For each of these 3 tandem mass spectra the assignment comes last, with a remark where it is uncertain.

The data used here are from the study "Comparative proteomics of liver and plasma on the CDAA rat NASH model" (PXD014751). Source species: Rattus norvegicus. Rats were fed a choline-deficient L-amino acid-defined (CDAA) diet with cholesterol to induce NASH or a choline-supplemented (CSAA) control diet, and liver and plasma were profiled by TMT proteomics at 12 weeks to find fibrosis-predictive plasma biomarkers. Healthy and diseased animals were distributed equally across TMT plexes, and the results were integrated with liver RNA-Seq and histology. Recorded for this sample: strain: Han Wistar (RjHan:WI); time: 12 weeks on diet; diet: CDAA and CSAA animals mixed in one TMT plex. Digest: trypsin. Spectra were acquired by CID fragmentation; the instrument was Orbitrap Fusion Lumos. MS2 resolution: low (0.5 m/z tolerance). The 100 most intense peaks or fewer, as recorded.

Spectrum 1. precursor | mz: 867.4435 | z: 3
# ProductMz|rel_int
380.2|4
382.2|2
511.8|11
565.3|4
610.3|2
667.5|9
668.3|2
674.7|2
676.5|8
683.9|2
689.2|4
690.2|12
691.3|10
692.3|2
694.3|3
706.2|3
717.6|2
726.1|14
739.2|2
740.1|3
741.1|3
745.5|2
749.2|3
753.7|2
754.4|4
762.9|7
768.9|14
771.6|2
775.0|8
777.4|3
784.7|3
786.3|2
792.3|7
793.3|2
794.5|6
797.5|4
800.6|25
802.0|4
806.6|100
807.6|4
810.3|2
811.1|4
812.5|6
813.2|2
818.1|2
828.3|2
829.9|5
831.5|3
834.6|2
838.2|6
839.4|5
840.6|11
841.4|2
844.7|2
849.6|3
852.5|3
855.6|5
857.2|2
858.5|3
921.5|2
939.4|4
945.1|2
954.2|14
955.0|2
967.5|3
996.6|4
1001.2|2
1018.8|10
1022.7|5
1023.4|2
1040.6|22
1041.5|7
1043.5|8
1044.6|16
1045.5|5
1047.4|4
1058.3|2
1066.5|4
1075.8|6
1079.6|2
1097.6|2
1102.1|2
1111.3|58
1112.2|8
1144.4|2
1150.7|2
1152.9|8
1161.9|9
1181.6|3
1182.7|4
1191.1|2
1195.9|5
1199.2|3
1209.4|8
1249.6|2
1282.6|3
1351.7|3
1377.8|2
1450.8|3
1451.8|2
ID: [TMT6plex]-GYC[Carbamidomethyl]EVTTPTLVQTQVEGGATLF (strong, 90%)
Modified residues: a TMT 6/10/11-plex tag on the N-terminus and carbamidomethylation on C3 | Explained intensity: 28% | Bond coverage: 11 of 21 | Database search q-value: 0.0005
What each peak is: y3 (380.2); y6 (565.3); y7 (694.3); y11 (1150.7); y12 (1249.6); b3 (610.3); b4 (739.2); b6 (939.4); b7 (1040.6); b10 (1351.7); b11 (1450.8); b11 2+ (726.1); b13 2+ (840.6); b15 2+ (954.2); b16 2+ (1018.8); b19 2+ (1111.3); b20 2+ (1161.9); b7 iso1 (1041.5); b11 iso1 (1451.8)

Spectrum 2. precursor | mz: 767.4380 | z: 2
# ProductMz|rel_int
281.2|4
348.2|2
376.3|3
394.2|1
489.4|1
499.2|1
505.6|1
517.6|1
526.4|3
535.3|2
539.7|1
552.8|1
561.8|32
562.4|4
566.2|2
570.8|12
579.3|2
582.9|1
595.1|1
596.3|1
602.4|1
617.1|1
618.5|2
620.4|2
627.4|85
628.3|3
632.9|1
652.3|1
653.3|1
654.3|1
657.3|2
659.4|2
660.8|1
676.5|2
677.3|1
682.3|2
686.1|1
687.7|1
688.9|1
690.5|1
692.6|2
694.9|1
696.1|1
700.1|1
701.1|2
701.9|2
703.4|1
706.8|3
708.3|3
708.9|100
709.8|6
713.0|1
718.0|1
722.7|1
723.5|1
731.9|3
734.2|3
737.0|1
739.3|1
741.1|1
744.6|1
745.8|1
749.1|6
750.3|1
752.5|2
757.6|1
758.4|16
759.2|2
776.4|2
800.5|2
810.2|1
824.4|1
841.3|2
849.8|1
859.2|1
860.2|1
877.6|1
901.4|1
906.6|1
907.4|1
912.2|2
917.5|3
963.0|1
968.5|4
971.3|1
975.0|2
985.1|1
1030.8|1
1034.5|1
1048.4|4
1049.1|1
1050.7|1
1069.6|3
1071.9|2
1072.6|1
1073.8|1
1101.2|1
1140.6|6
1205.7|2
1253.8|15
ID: [TMT6plex]-VAEQTPLTALYV (strong, 90%)
Modified residues: a TMT 6/10/11-plex tag on the N-terminus | Explained intensity: 10% | Bond coverage: 6 of 11 | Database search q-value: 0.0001 | Organism: Rattus norvegicus
What each peak is: y2 (281.2); y5 (566.2); y7 (776.4); y11 (1205.7); b7 (968.5); b8 (1069.6); b9 (1140.6); b10 (1253.8); y3-H2O (376.3)

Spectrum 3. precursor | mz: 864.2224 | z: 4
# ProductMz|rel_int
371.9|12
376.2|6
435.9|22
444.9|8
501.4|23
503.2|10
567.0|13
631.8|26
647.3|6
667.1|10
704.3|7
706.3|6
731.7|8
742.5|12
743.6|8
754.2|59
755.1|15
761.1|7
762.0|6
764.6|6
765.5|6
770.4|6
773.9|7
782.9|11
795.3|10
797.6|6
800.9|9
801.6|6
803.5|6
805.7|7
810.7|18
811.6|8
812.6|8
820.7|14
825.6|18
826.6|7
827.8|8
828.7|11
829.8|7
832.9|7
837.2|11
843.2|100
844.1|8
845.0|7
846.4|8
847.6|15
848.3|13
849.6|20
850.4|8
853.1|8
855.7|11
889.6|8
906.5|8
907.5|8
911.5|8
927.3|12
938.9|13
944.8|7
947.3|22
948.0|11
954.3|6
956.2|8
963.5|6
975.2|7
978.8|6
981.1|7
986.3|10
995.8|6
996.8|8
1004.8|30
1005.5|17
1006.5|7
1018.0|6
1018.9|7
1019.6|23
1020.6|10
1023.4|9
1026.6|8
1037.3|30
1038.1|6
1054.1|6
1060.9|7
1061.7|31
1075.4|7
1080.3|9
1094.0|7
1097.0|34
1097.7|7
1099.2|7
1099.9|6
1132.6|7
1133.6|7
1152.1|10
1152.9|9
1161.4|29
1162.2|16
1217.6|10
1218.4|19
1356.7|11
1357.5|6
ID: [TMT6plex]-DGSASGTTLLEALDC[Carbamidomethyl]ILPPTRPTDK[TMT6plex]PLR as its M+1 isotope (moderate, 80%)
What each peak is: y4 (742.5); y4 2+ (371.9); y11 2+ (754.2); y12 2+ (810.7); y14 2+ (947.3); y15 2+ (1004.8); y17 2+ (1097.0); y18 2+ (1161.4); y19 2+ (1217.6); y27 3+ (1037.3); b5 (647.3); b6 (704.3); b8 (906.5); b9 (1019.6); b10 (1132.6); b9 iso1 (1020.6)